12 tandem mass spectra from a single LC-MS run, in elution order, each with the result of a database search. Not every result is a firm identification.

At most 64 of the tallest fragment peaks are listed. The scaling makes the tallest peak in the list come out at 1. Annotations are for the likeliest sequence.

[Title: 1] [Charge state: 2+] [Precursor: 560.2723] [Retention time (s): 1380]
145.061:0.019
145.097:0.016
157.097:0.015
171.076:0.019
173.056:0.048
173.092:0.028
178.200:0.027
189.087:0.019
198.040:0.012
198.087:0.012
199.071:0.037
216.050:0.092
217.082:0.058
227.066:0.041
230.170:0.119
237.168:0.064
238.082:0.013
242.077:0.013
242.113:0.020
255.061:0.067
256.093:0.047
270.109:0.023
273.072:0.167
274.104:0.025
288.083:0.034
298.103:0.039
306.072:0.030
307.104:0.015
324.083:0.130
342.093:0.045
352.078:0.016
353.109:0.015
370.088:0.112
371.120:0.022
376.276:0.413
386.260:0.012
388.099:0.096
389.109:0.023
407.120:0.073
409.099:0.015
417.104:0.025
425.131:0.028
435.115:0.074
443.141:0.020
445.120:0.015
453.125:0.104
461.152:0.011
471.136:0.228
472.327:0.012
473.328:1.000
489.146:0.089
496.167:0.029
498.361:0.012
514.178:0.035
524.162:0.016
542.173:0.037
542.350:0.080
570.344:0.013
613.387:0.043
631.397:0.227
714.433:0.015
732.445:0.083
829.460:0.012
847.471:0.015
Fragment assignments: no assignments
Putative IDs: none found
Observed mass: 1118.530 Da

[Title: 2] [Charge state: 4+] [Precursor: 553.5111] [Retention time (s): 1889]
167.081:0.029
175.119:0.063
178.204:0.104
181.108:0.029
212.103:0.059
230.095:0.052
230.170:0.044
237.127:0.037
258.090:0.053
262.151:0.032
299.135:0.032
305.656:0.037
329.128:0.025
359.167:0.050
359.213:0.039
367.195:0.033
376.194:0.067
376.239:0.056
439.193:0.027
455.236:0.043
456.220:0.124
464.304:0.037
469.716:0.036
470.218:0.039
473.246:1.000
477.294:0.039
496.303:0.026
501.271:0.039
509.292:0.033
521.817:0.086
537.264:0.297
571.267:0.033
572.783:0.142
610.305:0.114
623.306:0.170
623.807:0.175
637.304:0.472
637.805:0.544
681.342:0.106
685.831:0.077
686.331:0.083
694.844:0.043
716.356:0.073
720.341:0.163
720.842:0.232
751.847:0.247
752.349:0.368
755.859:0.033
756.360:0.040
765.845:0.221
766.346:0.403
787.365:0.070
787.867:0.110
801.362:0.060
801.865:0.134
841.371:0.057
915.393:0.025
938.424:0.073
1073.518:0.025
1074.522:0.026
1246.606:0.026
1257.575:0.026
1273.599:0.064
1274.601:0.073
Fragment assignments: [(473.246, "y4"), (637.805, "b8^2+ 13C"), (637.304, "b8^2+"), (766.346, "b10^2+ 13C"), (537.264, "b6^2+"), (765.845, "b10^2+"), (572.783, "b7^2+"), (456.220, "y4-NH3"), (610.305, "y5"), (681.342, "y6"), (686.331, "b9^2+ 13C"), (685.831, "b9^2+"), (1274.601, "b8 13C"), (716.356, "b3-NH3"), (938.424, "y8"), (376.194, "y3"), (1273.599, "b8"), (175.119, "y1"), (801.362, "b11^2+"), (212.103, "int(PN)"), (841.371, "y7"), (258.090, "int(PC(cam))"), (230.095, "int(PC(cam)-CO)"), (359.167, "y3-NH3"), (230.170, "intact tag"), (455.236, "y4-H2O"), (470.218, "y8^2+ 13C"), (359.213, "b1"), (237.127, "y4^2+"), (305.656, "y5^2+"), (469.716, "y8^2+"), (367.195, "b3^2+"), (262.151, "y2"), (299.135, "int(PNS)"), (1074.522, "b6 13C"), (1073.518, "b6"), (329.128, "int(PC(cam)A)")]
Putative IDs: {"(tmt)-EW(diox)RPQDAEPC(cam)AHPNSR": "85%", "another sequence or form": "15%"}
Elemental formula: C89[13C]4H140N29[15N]O31S | Monoisotopic mass: 2210.0126 Da | Bonds covered: 12 of 15 | Observed mass: 2210.015 Da

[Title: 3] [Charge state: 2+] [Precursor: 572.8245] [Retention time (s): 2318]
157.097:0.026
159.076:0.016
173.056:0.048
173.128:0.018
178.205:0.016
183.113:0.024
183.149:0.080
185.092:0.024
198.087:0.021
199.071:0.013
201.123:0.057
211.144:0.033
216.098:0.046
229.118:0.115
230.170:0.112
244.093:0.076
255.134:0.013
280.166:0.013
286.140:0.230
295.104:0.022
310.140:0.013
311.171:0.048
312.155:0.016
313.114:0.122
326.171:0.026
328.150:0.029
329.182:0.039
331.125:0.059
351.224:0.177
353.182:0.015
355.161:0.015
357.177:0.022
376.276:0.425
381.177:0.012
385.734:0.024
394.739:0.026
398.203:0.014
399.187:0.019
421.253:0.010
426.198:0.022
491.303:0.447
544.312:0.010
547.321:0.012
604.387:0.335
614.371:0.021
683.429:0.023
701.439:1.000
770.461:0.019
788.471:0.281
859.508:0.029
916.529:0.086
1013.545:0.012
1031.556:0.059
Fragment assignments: [(701.439, "y4"), (491.303, "y2"), (376.276, "y1"), (604.387, "y3"), (788.471, "y5"), (286.140, "b3"), (351.224, "y4^2+"), (229.118, "b2"), (230.170, "intact tag"), (916.529, "y7"), (183.149, "int(PL-CO)"), (244.093, "int(DGA)"), (1031.556, "y8"), (331.125, "int(DGAS)"), (201.123, "a2"), (173.056, "int(DG)"), (216.098, "int(GAS)"), (329.182, "a4"), (211.144, "int(PL)"), (859.508, "y6"), (326.171, "int(PLD)"), (157.097, "int(SP-CO)"), (394.739, "y5^2+"), (385.734, "y5-H2O^2+"), (185.092, "int(SP)"), (683.429, "y4-H2O"), (357.177, "b4"), (426.198, "b5-H2O"), (198.087, "int(GAS-H2O)"), (770.461, "y5-H2O"), (159.076, "int(AS)"), (1013.545, "y8-H2O"), (421.253, "y6-H2O^2+")]
Putative IDs: {"IDGASPLDK(tmt)": "99%"}
Elemental formula: C47[13C]4H86N11[15N]O17 | Monoisotopic mass: 1143.6338 Da | Bonds covered: 8 of 8 | Observed mass: 1143.634 Da

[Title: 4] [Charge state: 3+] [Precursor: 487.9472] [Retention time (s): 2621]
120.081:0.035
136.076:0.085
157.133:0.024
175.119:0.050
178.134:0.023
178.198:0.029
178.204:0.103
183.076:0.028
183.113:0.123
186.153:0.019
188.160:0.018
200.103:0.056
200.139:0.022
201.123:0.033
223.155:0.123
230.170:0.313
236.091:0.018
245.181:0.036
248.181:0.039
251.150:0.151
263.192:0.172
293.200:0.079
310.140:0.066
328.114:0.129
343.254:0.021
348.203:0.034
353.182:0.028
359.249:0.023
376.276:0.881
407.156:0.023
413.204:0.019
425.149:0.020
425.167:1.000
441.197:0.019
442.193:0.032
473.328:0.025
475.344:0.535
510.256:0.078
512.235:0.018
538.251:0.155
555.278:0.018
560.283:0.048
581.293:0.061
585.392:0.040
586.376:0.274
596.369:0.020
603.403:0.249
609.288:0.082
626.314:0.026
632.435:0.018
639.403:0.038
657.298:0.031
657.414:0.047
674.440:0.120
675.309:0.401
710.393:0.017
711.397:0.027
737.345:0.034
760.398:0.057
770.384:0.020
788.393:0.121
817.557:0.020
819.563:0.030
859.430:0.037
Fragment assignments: [(425.167, "int(PPDD)"), (376.276, "y1"), (475.344, "y2"), (675.309, "b6"), (230.170, "intact tag"), (586.376, "y3-NH3"), (603.403, "y3"), (538.251, "int(PPDDL)"), (251.150, "b2"), (328.114, "int(PDD)"), (223.155, "a2"), (788.393, "b7"), (674.440, "y4"), (609.288, "int(PPDDLA)"), (310.140, "int(PPD)"), (760.398, "a7"), (200.103, "int(AQ)"), (560.283, "b5"), (657.414, "y4-NH3"), (585.392, "y3-H2O"), (859.430, "b8"), (348.203, "b3"), (657.298, "b6-H2O"), (359.249, "y1-NH3"), (770.384, "b7-H2O"), (441.197, "int(PDDL)"), (512.235, "int(PDDLA)")]
Putative IDs: {"HLPPDDLAQVK(tmt)": "99%"}
Elemental formula: C63[13C]4H109N16[15N]O19 | Monoisotopic mass: 1460.8190 Da | Bonds covered: 8 of 10 | Observed mass: 1460.820 Da

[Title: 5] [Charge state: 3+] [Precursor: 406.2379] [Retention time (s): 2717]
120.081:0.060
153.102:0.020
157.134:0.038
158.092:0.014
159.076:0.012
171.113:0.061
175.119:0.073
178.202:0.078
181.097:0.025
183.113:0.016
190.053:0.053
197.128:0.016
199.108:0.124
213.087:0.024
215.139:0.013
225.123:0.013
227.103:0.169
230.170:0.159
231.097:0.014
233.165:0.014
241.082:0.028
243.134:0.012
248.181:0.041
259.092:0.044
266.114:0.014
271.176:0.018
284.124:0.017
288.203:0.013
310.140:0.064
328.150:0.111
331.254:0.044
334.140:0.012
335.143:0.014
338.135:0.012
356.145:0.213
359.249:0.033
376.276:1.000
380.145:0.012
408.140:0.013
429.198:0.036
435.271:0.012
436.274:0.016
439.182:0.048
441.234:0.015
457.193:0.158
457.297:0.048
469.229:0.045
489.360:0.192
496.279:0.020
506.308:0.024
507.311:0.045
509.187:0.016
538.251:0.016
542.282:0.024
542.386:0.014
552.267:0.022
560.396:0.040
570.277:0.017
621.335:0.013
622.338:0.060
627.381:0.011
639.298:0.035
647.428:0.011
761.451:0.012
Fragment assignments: [(376.276, "y1"), (356.145, "int(PEE)"), (489.360, "y2"), (227.103, "int(PE)"), (230.170, "intact tag"), (457.193, "b4"), (199.108, "b2"), (328.150, "b3"), (310.140, "b3-H2O"), (171.113, "a2"), (439.182, "b4-H2O"), (469.229, "int(PEEL)"), (259.092, "int(EE)"), (560.396, "y3"), (429.198, "a4"), (639.298, "b6-H2O"), (359.249, "y1-NH3"), (241.082, "int(EE-H2O)"), (181.097, "b2-H2O"), (542.282, "a5"), (552.267, "b5-H2O"), (570.277, "b5"), (436.274, "y6-H2O^2+"), (231.097, "int(EE-CO)"), (542.386, "y3-H2O"), (215.139, "int(EL-CO)"), (225.123, "int(EL-H2O)"), (159.076, "int(SA)"), (243.134, "int(EL)"), (338.135, "int(PEE-H2O)"), (647.428, "y4")]
Putative IDs: {"TPEELSAIK(tmt)": "99%"}
Elemental formula: C51[13C]4H94N11[15N]O18 | Monoisotopic mass: 1215.6914 Da | Bonds covered: 7 of 8 | Observed mass: 1215.692 Da

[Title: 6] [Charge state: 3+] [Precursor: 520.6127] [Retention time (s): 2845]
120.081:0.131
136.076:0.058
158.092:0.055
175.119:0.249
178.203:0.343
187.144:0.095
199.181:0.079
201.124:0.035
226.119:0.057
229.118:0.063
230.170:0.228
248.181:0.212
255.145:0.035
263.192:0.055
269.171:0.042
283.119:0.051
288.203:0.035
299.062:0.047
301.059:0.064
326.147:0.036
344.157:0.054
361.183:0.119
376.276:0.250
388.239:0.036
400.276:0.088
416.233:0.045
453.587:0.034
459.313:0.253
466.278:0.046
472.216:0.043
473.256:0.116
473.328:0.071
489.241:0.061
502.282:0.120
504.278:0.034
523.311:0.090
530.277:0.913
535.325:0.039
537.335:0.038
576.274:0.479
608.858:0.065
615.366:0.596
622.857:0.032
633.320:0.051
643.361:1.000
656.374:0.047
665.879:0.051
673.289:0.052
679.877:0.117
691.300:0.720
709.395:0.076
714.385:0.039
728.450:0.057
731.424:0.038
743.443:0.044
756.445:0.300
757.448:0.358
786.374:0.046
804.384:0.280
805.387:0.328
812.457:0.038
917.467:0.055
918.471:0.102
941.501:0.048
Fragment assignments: [(643.361, "b5"), (530.277, "b4"), (691.300, "y6"), (615.366, "a5"), (576.274, "y5"), (756.445, "b6"), (804.384, "y7"), (175.119, "y1"), (230.170, "intact tag"), (502.282, "a4"), (361.183, "y3"), (473.256, "b3"), (229.118, "int(IN(deam))"), (489.241, "y4"), (728.450, "a6"), (917.467, "y8"), (158.092, "y1-NH3"), (344.157, "y3-NH3"), (673.289, "y6-H2O"), (786.374, "y7-H2O"), (416.233, "b2"), (472.216, "y4-NH3"), (388.239, "a2"), (201.124, "int(IN(deam)-CO)")]
Putative IDs: {"(tmt)-GEGGILIN(deam)SQGER": "99%"}
Elemental formula: C62[13C]4H111N18[15N]O24 | Monoisotopic mass: 1558.8154 Da | Bonds covered: 10 of 12 | Observed mass: 1558.816 Da

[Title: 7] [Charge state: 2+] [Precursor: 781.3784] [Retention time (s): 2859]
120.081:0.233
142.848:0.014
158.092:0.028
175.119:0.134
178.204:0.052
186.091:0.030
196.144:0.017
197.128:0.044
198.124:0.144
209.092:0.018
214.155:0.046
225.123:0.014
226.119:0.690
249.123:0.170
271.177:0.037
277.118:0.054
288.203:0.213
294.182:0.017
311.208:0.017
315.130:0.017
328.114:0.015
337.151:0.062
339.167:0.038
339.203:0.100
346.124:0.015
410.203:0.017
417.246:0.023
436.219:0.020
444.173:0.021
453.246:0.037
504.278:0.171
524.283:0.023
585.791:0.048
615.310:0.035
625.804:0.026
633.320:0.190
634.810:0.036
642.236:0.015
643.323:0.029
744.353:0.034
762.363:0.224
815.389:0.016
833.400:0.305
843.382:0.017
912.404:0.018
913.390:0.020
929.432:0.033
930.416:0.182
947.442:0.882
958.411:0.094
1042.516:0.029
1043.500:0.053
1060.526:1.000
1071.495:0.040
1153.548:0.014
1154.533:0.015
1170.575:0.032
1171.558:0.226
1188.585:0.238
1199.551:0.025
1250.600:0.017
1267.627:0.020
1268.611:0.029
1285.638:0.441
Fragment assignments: [(1060.526, "y9"), (947.442, "y8"), (226.119, "int(PQ)"), (1285.638, "y11"), (833.400, "y7"), (1188.585, "y10"), (120.081, "imm F"), (1171.558, "y10-NH3"), (762.363, "y6"), (288.203, "y2"), (633.320, "y5"), (930.416, "y8-NH3"), (504.278, "y4"), (249.123, "a2"), (198.124, "int(PQ-CO)"), (175.119, "y1"), (339.203, "int(PQI)"), (277.118, "b2"), (1043.500, "y9-NH3"), (585.791, "y10-H2O^2+"), (271.177, "y2-NH3"), (453.246, "int(PQIN)"), (634.810, "y11-NH3^2+"), (615.310, "b5"), (744.353, "y6-H2O"), (929.432, "b8"), (1170.575, "y10-H2O"), (643.323, "y11^2+"), (1268.611, "y11-NH3"), (1042.516, "y9-H2O"), (158.092, "y1-NH3"), (417.246, "y3"), (524.283, "int(PQINA)"), (444.173, "int(NAEE)"), (1267.627, "y11-H2O"), (912.404, "b8-NH3"), (315.130, "int(NAE)"), (815.389, "y7-H2O"), (346.124, "int(EES)"), (328.114, "int(EES-H2O)")]
Putative IDs: {"FEPQINAEESEIR": "99%"}
Elemental formula: C67H104N18O25 | Monoisotopic mass: 1560.7420 Da | Bonds covered: 11 of 12 | Observed mass: 1560.742 Da

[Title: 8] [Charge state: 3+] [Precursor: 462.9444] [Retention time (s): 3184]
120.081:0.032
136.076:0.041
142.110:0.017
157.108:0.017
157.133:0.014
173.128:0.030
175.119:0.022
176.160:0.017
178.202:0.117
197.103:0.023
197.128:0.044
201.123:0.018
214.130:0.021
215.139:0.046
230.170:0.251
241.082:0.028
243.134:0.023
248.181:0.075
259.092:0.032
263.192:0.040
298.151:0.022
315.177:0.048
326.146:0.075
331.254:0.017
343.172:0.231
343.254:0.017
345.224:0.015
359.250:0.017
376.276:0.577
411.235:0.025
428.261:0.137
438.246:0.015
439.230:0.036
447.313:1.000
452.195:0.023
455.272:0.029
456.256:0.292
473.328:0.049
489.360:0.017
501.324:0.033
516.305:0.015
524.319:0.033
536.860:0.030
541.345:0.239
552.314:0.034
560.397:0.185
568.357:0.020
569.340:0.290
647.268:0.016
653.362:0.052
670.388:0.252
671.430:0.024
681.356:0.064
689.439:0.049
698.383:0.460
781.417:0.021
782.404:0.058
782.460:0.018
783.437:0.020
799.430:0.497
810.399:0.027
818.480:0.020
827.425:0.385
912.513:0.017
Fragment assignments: [(447.313, "y2"), (376.276, "y1"), (799.430, "a7"), (698.383, "b6"), (827.425, "b7"), (456.256, "b4"), (569.340, "b5"), (670.388, "a6"), (230.170, "intact tag"), (541.345, "a5"), (343.172, "b3"), (560.397, "y3"), (428.261, "a4"), (326.146, "b3-NH3"), (681.356, "b6-NH3"), (689.439, "y4"), (315.177, "a3"), (215.139, "int(EI-CO)"), (439.230, "b4-NH3"), (552.314, "b5-NH3"), (259.092, "int(EE)"), (241.082, "int(EE-H2O)"), (810.399, "b7-NH3"), (671.430, "y4-H2O"), (197.103, "b2-NH3"), (243.134, "int(EI)"), (214.130, "b2"), (818.480, "y5"), (359.250, "y1-NH3"), (345.224, "y4^2+"), (438.246, "b4-H2O")]
Putative IDs: {"RGEILEEIAK(tmt)": "99%"}
Elemental formula: C58[13C]4H108N15[15N]O19 | Monoisotopic mass: 1385.8081 Da | Bonds covered: 8 of 9 | Observed mass: 1385.811 Da

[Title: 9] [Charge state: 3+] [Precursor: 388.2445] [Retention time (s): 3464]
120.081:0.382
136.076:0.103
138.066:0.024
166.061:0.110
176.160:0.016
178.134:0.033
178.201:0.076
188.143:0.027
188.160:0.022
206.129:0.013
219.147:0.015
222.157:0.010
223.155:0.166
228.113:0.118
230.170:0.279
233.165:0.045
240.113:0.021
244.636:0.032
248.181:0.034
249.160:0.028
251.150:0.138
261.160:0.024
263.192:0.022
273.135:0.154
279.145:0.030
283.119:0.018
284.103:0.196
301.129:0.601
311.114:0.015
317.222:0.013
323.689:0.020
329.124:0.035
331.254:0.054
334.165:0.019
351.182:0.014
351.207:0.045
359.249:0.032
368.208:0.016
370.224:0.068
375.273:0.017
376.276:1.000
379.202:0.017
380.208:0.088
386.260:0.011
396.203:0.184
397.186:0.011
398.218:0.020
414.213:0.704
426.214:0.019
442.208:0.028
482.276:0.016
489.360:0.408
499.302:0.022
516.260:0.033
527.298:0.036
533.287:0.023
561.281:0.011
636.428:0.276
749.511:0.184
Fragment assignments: [(376.276, "y1"), (414.213, "b3"), (301.129, "int(YH)"), (489.360, "y2"), (120.081, "imm F"), (230.170, "intact tag"), (636.428, "y3"), (396.203, "b3-H2O"), (749.511, "y4"), (223.155, "int(HL-CO)"), (273.135, "int(YH-CO)"), (251.150, "int(HL)"), (136.076, "imm Y"), (233.165, "int(LF-CO)"), (527.298, "b4"), (359.249, "y1-NH3"), (249.160, "a2"), (261.160, "int(LF)"), (499.302, "a4"), (398.218, "int(HLF)"), (561.281, "int(YHLF)")]
Putative IDs: {"LYHLFLK(tmt)": "95%"}
Elemental formula: C56[13C]4H92N11[15N]O11 | Monoisotopic mass: 1161.7113 Da | Bonds covered: 4 of 6 | Observed mass: 1161.712 Da

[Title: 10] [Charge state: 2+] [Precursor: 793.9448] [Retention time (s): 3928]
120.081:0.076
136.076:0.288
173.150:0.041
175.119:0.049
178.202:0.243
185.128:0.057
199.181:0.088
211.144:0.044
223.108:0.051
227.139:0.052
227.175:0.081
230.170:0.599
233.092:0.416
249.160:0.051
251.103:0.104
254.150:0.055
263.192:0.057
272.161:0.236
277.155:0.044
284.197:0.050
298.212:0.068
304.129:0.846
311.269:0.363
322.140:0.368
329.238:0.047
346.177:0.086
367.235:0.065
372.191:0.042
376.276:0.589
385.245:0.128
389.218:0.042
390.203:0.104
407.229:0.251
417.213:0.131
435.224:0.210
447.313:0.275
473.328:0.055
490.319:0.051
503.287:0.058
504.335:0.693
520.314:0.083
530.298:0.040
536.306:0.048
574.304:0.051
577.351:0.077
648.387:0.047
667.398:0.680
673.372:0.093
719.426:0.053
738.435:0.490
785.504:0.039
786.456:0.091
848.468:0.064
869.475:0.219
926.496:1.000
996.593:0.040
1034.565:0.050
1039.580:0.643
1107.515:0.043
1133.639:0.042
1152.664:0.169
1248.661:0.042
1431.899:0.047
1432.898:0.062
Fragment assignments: [(926.496, "y7"), (304.129, "b3-H2O"), (504.335, "y3"), (667.398, "y4"), (1039.580, "y8"), (230.170, "intact tag"), (376.276, "y1"), (738.435, "y5"), (233.092, "b2-H2O"), (322.140, "b3"), (136.076, "imm Y"), (447.313, "y2"), (407.229, "a4"), (272.161, "int(SAL)"), (869.475, "y6"), (435.224, "b4"), (1152.664, "y9"), (417.213, "b4-H2O"), (385.245, "int(SALI)"), (251.103, "b2"), (199.181, "int(LI-CO)"), (227.175, "int(LI)"), (298.212, "int(ALI)"), (185.128, "int(AL)"), (254.150, "int(SAL-H2O)"), (223.108, "a2"), (284.197, "int(IIG)"), (530.298, "b5-H2O")]
Putative IDs: {"YSALIIGMAYGAK(tmt)": "99%"}
Elemental formula: C71[13C]4H120N15[15N]O19S | Monoisotopic mass: 1585.8741 Da | Bonds covered: 11 of 12 | Observed mass: 1585.875 Da

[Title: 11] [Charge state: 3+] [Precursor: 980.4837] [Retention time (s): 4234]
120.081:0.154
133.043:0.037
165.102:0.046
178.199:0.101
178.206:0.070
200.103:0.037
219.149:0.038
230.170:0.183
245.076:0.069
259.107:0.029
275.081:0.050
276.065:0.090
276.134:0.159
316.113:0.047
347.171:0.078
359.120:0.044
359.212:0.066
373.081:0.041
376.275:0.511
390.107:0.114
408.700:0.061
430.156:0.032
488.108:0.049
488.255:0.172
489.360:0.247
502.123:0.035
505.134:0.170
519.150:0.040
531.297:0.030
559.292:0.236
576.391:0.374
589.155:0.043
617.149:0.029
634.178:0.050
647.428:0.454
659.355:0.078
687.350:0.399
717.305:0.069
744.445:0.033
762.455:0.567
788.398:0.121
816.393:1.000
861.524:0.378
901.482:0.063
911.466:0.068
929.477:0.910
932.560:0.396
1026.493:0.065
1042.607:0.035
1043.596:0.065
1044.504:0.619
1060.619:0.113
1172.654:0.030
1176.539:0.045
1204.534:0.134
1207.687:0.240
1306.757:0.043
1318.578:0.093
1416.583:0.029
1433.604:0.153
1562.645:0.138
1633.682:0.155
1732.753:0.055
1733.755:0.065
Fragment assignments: [(816.393, "b5"), (929.477, "b6"), (1044.504, "b7"), (762.455, "y5"), (376.275, "y1"), (647.428, "y4"), (687.350, "b4"), (932.560, "y7"), (861.524, "y6"), (576.391, "y3"), (489.360, "y2"), (1207.687, "y9"), (559.292, "b3"), (230.170, "intact tag"), (488.255, "b2"), (505.134, "int(DC(cam)ND)"), (276.134, "int(FQ)"), (1633.682, "b12"), (120.081, "imm F"), (1433.604, "b10"), (1562.645, "b11"), (1204.534, "b8"), (788.398, "a5"), (390.107, "int(DC(cam)N)"), (1060.619, "y8"), (1318.578, "b9"), (276.065, "int(DC(cam))"), (347.171, "int(FQA)"), (659.355, "a4"), (245.076, "int(DE)"), (911.466, "b6-H2O"), (359.212, "b1"), (1043.596, "y8-NH3"), (1026.493, "b7-H2O"), (1733.755, "b13 13C"), (901.482, "a6"), (1732.753, "b13"), (275.081, "int(C(cam)N)"), (316.113, "int(DEA)"), (1176.539, "a8"), (359.120, "int(NDE)"), (1306.757, "y10"), (519.150, "int(C(cam)NDE)"), (133.043, "imm C(cam)"), (200.103, "int(AQ)"), (1042.607, "y8-H2O"), (744.445, "y5-H2O"), (430.156, "int(NDEA)"), (531.297, "a3"), (1416.583, "b10-NH3")]
Putative IDs: {"(tmt)-EEAQEIDC(cam)NDEAVFQAVDASLK(tmt)": "99%"}
Elemental formula: C119[13C]8H201N29[15N]2O46S | Monoisotopic mass: 2938.4272 Da | Bonds covered: 21 of 21 | Observed mass: 2938.429 Da | Specificity: one end was not made by the enzyme

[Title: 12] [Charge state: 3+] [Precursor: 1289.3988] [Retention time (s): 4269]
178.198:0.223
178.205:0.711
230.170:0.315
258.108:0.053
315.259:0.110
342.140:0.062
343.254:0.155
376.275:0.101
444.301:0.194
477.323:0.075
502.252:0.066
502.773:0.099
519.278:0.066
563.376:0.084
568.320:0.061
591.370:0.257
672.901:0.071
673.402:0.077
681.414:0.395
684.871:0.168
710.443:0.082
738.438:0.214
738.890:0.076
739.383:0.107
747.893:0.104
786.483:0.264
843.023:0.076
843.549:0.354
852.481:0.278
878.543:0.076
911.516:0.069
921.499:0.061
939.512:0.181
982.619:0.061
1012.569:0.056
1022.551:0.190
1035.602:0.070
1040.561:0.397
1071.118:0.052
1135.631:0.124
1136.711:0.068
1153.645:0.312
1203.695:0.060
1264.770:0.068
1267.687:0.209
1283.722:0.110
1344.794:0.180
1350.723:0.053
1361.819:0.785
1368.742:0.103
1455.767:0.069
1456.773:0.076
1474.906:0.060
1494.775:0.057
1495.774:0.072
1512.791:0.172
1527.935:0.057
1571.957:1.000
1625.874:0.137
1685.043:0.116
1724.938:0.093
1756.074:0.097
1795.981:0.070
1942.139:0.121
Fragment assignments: [(1571.957, "y13"), (1361.819, "y11"), (1040.561, "b7"), (681.414, "y11^2+"), (843.549, "y6"), (230.170, "intact tag"), (1153.645, "b8"), (852.481, "b5"), (786.483, "y13^2+"), (591.370, "b3"), (738.438, "b4"), (1267.687, "b9"), (444.301, "b2"), (1022.551, "b7-H2O"), (939.512, "b6"), (1344.794, "y11-NH3"), (1512.791, "b12"), (343.254, "b1"), (1625.874, "b13"), (1135.631, "b8-H2O"), (1942.139, "y17"), (1685.043, "y14"), (315.259, "a1"), (1368.742, "b10"), (376.275, "y1"), (1756.074, "y15"), (1724.938, "b14"), (563.376, "a3"), (710.443, "a4"), (673.402, "y11-NH3^2+ 13C"), (843.023, "y14^2+"), (1456.773, "b11 13C"), (878.543, "y15^2+"), (477.323, "y2"), (1495.774, "b12-NH3"), (672.901, "y11-NH3^2+"), (1795.981, "b15"), (1035.602, "y18^2+"), (1455.767, "b11"), (911.516, "a6"), (1136.711, "y8"), (1264.770, "y10"), (519.278, "int(PGAHR)"), (921.499, "b6-H2O"), (982.619, "y7-NH3"), (1474.906, "y12"), (1494.775, "b12-H2O"), (1012.569, "a7"), (258.108, "int(GEA)"), (1350.723, "b10-H2O"), (1071.118, "y19^2+")]
Putative IDs: {"(tmt)-LTFFNSTLNTSGLVAQGEALPIPGAHRPGLVTK(tmt) isolated at M+1": "99%"}
Elemental formula: C170[13C]8H288N44[15N]2O49 | Monoisotopic mass: 3864.1667 Da | Bonds covered: 26 of 32 | Observed mass: 3865.175 Da (M+1 peak)

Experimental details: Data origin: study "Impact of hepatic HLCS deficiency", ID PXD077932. Organism of origin: Mus musculus. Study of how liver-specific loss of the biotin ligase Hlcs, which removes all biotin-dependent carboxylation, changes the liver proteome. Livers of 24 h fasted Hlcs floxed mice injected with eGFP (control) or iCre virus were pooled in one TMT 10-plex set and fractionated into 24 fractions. The sample: run type: fraction series; material: liver; genotype: Hlcs floxed; time: 24 h fasted; tmt mix: eGFP-injected control and iCre-injected Hlcs liver knockout; fraction: 24. Digest: trypsin. Instrument: Orbitrap Fusion Lumos (fragmentation by HCD).